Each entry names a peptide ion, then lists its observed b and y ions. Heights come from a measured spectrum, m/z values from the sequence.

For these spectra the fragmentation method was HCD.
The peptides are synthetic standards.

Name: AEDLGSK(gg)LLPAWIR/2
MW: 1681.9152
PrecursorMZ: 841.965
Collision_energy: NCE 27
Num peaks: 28
175.119 80 y(1)
201.087 40 b(2)
288.203 70 y(2)
316.114 190 b(3)
429.198 30 b(4)
474.282 60 y(3)
486.219 40 b(5)
545.319 30 y(4)
555.843 20 y(8)++
573.251 30 b(6)
599.359 40 y(9)++
627.870 70 y(10)++
642.372 999 y(5)
684.411 130 y(11)++
741.925 120 y(12)++
755.456 350 y(6)
806.446 20 y(13)++
815.389 60 b(7)
868.540 290 y(7)
928.473 140 b(8)
1041.557 380 b(9)
1110.678 100 y(8)
1138.610 10 b(10)
1197.710 90 y(9)
1209.647 30 b(11)
1254.732 250 y(10)
1395.727 30 b(12)
1508.811 20 b(13)

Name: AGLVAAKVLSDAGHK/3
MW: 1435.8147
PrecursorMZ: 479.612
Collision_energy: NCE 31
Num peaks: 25
129.066 90 b(2)
147.113 230 y(1)
242.150 559 b(3)
264.132 10 y(5)++
284.172 50 y(2)
307.648 30 y(6)++
341.218 90 b(4)
364.190 20 y(7)++
412.230 220 y(4)
413.725 20 y(8)++
477.772 230 y(9)++
513.291 270 y(10)++
527.257 110 y(5)
548.809 999 y(11)++
598.343 969 y(12)++
611.388 40 b(7)
614.289 390 y(6)
654.885 160 y(13)++
683.396 350 y(14)++
710.456 110 b(8)
727.373 410 y(7)
826.442 320 y(8)
954.537 60 y(9)
1025.574 40 y(10)
1096.611 30 y(11)

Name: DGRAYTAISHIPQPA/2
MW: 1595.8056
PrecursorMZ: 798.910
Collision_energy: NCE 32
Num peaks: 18
187.108 909 y(2)
315.166 20 y(3)
329.157 30 b(3)
412.219 639 y(4)
468.233 60 b(9)++
525.303 70 y(5)
536.762 609 b(10)++
593.304 420 b(11)++
641.831 50 b(12)++
705.860 270 b(13)++
735.342 50 b(7)
749.394 40 y(7)
754.386 30 b(14)++
848.426 150 b(8)
935.458 330 b(9)
1072.517 569 b(10)
1185.601 999 b(11)
1410.712 60 b(13)

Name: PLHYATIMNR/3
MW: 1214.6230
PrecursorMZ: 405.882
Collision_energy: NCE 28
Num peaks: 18
175.119 170 y(1)
210.605 10 y(3)++
211.144 10 b(2)
256.137 100 b(4)++
267.147 40 y(4)++
289.162 200 y(2)
291.655 140 b(5)++
342.179 60 b(6)++
348.203 340 b(3)
420.202 999 y(3)
503.250 20 y(8)++
511.266 130 b(4)
533.286 380 y(4)
582.303 120 b(5)
634.334 400 y(5)
683.351 190 b(6)
705.371 90 y(6)
868.435 40 y(7)

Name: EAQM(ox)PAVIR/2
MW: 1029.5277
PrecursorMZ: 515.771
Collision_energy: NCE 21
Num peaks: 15
175.119 80 y(1)
201.087 30 b(2)
278.184 30 y(5)++
288.203 270 y(2)
329.146 70 b(3)
351.702 70 y(6)++
387.271 110 y(3)
415.731 280 y(7)++
451.250 50 y(8)++
458.309 30 y(4)
476.181 110 b(4)
555.361 999 y(5)
702.397 210 y(6)
743.339 20 b(7)
830.455 50 y(7)

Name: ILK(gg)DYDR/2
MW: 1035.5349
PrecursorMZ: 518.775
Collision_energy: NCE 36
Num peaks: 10
175.119 360 y(1)
227.175 80 b(2)
290.146 50 y(2)
405.691 70 y(5)++
453.209 460 y(3)
462.233 150 y(6)++
469.313 80 b(3)
568.236 669 y(4)
810.374 999 y(5)
923.458 549 y(6)

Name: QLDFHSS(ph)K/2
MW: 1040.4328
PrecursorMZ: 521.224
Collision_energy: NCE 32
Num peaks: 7
147.113 999 y(1)
242.150 470 b(2)
357.177 170 b(3)
538.202 380 y(4)
641.304 609 b(5)
800.297 939 y(6)
913.382 300 y(7)

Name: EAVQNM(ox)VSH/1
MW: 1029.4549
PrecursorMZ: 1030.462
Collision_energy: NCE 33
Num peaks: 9
156.077 430 y(1)
201.087 160 b(2)
243.109 999 y(2)
342.177 519 y(3)
489.213 639 y(4)
542.257 410 b(5)
603.255 500 y(5)
689.292 559 b(6)
731.314 180 y(6)

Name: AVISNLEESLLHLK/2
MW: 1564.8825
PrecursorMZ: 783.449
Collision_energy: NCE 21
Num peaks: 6
397.256 200 y(3)
598.356 200 b(6)
641.854 400 y(11)++
698.396 999 y(12)++
968.541 400 y(8)
1282.700 400 y(11)

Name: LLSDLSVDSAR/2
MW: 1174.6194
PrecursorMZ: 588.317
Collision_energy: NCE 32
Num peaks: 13
175.119 60 y(1)
227.175 460 b(2)
246.156 20 y(2)
314.207 60 b(3)
333.188 270 y(3)
429.234 110 b(4)
448.215 140 y(4)
547.283 160 y(5)
634.315 500 y(6)
747.400 270 y(7)
862.427 160 y(8)
949.458 999 y(9)
1062.543 80 y(10)

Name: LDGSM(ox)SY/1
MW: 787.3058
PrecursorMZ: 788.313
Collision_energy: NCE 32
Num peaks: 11
182.081 101 y(1)
229.118 656 b(2)
269.113 333 y(2)
286.140 525 b(3)
373.172 515 b(4)
416.149 999 y(3)
503.181 141 y(4)
520.207 373 b(5)
560.202 91 y(5)
607.239 182 b(6)
675.229 91 y(6)

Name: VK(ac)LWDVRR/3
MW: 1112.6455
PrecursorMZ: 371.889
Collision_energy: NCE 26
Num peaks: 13
175.119 110 y(1)
215.648 869 y(3)++
270.181 210 b(2)
273.161 30 y(4)++
366.201 140 y(5)++
383.265 60 b(3)
422.743 869 y(6)++
430.288 50 y(3)
470.274 10 b(7)++
507.796 999 y(7)++
545.315 30 y(4)
684.372 20 b(5)
731.395 20 y(5)

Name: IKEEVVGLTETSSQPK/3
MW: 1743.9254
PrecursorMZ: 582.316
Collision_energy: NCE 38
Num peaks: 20
147.113 180 y(1)
242.186 100 b(2)
244.166 999 y(2)
273.648 10 y(5)++
371.229 100 b(3)
372.224 60 y(3)
439.217 40 y(8)++
459.256 160 y(4)
500.271 70 b(4)
546.288 350 y(5)
599.340 120 b(5)
600.330 30 b(11)++
647.336 549 y(6)
698.408 60 b(6)
755.430 200 b(7)
776.378 210 y(7)
868.514 60 b(8)
877.426 170 y(8)
969.562 20 b(9)
1047.532 30 y(10)